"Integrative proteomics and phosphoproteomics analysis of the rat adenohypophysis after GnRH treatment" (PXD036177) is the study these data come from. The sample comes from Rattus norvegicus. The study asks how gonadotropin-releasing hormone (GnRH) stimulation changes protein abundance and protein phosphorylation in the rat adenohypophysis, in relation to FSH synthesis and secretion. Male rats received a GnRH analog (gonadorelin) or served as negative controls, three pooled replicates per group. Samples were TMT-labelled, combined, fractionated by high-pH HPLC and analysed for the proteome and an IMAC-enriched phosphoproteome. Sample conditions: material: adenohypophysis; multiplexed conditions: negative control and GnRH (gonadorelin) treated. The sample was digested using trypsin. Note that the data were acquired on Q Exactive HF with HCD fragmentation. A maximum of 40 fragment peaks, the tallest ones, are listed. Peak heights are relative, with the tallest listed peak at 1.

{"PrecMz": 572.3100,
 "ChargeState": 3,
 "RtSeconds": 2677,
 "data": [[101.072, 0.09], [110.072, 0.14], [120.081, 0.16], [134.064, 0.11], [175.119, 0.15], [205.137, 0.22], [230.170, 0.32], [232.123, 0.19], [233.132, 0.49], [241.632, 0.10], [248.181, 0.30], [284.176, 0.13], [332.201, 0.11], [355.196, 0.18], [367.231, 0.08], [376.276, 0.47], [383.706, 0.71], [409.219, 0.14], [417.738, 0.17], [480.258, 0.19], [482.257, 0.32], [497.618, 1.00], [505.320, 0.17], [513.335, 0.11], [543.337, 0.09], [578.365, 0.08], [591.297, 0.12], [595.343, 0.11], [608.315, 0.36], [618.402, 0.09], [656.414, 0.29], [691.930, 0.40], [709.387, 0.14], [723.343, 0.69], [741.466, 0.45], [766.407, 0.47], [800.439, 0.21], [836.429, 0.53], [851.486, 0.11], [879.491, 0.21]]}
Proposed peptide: (tmt)-HDLNGLIDQAFSR (99%)
Molecular formula: C72[13C]4H120N21[15N]O23
Mass error: +4.7 ppm
Intensity explained: 49%
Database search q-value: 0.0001
Source protein: Threonine synthase-like 2 (Thnsl2, Q5M7T9)
Organism: Rattus norvegicus
Observed mass: 1713.908 Da
Marked peaks: 101.072 = immonium Q, 110.072 = immonium H, 120.081 = immonium F, 175.119 = y1, 230.170 = cleaved tag, 241.632 = b2²⁺, 355.196 = b4²⁺, 367.231 = b1, 383.706 = b5²⁺, 409.219 = y3, 480.258 = y4, 482.257 = b2, 595.343 = b3, 608.315 = y5, 709.387 = b4, 723.343 = y6, 766.407 = b5, 836.429 = y7, 879.491 = b6